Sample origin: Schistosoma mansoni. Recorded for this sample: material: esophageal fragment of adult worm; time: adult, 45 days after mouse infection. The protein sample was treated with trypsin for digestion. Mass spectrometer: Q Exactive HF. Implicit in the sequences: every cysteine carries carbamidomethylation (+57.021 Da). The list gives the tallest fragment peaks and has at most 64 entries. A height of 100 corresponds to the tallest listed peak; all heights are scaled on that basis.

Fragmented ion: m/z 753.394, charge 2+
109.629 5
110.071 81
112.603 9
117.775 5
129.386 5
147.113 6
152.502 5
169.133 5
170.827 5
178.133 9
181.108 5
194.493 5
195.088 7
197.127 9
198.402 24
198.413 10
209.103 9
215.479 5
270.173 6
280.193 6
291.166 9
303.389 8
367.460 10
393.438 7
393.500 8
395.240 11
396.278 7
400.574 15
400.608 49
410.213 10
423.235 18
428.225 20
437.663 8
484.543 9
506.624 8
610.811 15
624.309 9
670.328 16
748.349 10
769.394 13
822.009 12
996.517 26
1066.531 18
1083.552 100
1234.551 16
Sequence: LTAHSNLVNQHGSK
Match confidence: 99%
Alternative assignments: n/a
Modified residues: none | Monoisotopic mass: 1504.7746 Da | Intensity explained: 58% | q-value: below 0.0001 | Protein match: Erythrocyte membrane protein, putative (A0A5K4F7L8) | Taxon: Schistosoma mansoni | Precursor neutral mass: 1504.773 Da
Interpreted peaks: 110.071 is immonium H; 147.113 is y1+; 181.108 is internal AH-CO; 195.088 is internal HG; 197.127 is b2-H2O+; 209.103 is internal AH; 291.166 is y3+; 395.240 is a4+; 410.213 is y4-H2O+; 423.235 is b4+; 428.225 is y4+; 610.811 is y11++; 624.309 is b6+; 670.328 is y6+; 769.394 is y7+; 996.517 is y9+; 1066.531 is y10-NH3+; 1083.552 is y10+